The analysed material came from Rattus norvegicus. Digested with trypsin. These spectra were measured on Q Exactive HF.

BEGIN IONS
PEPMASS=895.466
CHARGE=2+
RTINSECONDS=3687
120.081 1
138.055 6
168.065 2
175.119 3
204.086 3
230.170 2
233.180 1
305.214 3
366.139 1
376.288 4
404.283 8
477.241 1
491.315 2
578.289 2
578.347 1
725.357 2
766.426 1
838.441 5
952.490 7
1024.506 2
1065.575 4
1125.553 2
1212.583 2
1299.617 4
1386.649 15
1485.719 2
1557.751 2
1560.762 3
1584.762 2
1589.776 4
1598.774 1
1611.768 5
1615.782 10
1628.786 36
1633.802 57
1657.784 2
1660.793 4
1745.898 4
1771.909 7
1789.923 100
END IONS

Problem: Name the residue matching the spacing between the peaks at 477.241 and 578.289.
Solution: The residue matching the gap of 101.048 is threonine (T), residue mass 101.048.

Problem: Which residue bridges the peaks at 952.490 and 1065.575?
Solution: The match is leucine or isoleucine (L/I): gap 113.085, residue mass 113.084.

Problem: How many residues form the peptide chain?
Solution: Peptide length = 14 residues.

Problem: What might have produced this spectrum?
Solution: [TMTpro]-VSSSTGEIFTTSNR, 0.99

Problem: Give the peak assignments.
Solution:
y1	175.119
y4	477.241
y5	578.289
y6	725.357
y7	838.441
y9	1024.506
y10	1125.553
y11	1212.583
y12	1299.617
y13	1386.649
b1	404.283
b2	491.315
b3	578.347
b5	766.426
b7	952.490
b8	1065.575
b13-17	1598.774
a1	376.288
prec	1789.923
immonium F	120.081
tag ion	305.214

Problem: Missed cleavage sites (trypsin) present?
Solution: The peptide contains none.